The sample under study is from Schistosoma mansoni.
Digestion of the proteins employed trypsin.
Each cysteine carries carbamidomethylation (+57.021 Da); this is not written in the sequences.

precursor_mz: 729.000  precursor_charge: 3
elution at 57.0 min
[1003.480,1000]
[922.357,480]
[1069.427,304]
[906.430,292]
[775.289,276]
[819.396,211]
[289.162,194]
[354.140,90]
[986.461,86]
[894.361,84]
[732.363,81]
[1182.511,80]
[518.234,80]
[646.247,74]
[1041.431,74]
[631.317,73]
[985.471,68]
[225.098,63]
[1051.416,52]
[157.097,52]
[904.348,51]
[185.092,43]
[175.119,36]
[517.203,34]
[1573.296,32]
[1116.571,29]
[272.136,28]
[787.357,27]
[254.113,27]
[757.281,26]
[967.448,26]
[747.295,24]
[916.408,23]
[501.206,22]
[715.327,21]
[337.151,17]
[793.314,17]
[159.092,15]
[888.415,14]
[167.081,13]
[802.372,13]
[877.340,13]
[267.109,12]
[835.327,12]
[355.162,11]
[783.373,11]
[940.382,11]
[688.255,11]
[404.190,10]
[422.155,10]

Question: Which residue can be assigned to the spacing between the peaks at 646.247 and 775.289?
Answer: Difference 129.042, in line with glutamate (E) (residue mass 129.043).

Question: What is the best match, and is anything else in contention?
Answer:
  SHEYEEFFLPSSTLNDNR (almost certain)

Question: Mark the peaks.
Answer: internal-PS-CO 157.097, internal-PS-H2O 167.081, y1 175.119, internal-PS 185.092, b2 225.098, internal-HE 267.109, y2-NH3 272.136, y2 289.162, b3 354.140, y3 404.190, internal-EYE 422.155, y4-NH3 501.206, b4 517.203, y4 518.234, y5 631.317, b5 646.247, y6 732.363, a6 747.295, b6-H2O 757.281, b6 775.289, y7-NH3 802.372, y7 819.396, y8-H2O 888.415, a7 894.361, b7-H2O 904.348, y8 906.430, b7 922.357, y9-H2O 985.471, y9-NH3 986.461, y9 1003.480, a8 1041.431, b8-H2O 1051.416, b8 1069.427, y10 1116.571, b9 1182.511

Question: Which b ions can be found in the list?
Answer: b2, b3, b4, b5, b6, b7, b8 and b9.

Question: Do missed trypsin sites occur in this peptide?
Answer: It has none.